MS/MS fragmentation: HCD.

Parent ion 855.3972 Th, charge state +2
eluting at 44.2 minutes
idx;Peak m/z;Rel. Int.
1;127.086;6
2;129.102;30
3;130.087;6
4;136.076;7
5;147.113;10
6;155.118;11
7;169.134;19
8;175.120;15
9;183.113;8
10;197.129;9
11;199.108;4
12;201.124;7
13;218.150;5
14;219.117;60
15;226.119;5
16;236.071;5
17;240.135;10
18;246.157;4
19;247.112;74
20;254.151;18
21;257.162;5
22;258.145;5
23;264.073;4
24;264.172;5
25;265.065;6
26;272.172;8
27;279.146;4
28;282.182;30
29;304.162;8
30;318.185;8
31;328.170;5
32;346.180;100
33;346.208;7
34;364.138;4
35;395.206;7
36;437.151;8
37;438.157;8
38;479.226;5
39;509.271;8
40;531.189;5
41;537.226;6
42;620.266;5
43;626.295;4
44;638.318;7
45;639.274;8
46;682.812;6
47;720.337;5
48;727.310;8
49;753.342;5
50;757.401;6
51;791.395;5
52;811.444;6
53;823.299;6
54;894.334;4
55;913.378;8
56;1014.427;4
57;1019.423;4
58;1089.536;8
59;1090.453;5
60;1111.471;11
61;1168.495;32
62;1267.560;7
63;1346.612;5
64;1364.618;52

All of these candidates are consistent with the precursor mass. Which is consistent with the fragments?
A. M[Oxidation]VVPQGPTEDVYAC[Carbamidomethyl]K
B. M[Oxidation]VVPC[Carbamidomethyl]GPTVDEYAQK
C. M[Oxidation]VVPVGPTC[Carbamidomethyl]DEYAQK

C

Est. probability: 99%
Fragment annotation:
* 129.102 = y1-H2O
* 130.087 = y1-NH3
* 136.076 = Y immonium
* 147.113 = y1
* 169.134 = internal-VP-CO
* 183.113 = b2-CH4SO
* 197.129 = internal-VP
* 199.108 = internal-PT
* 219.117 = a2
* 247.112 = b2
* 254.151 = internal-PVG
* 257.162 = y2-H2O
* 258.145 = y2-NH3
* 282.182 = b3-CH4SO
* 318.185 = a3
* 328.170 = b3-H2O
* 346.180 = b3
* 346.208 = y3
* 509.271 = y4
* 638.318 = y5
* 682.812 = y12++
* 753.342 = y6
* 913.378 = y7
* 1014.427 = y8
* 1111.471 = y9
* 1168.495 = y10
* 1267.560 = y11
* 1346.612 = y12-H2O
* 1364.618 = y12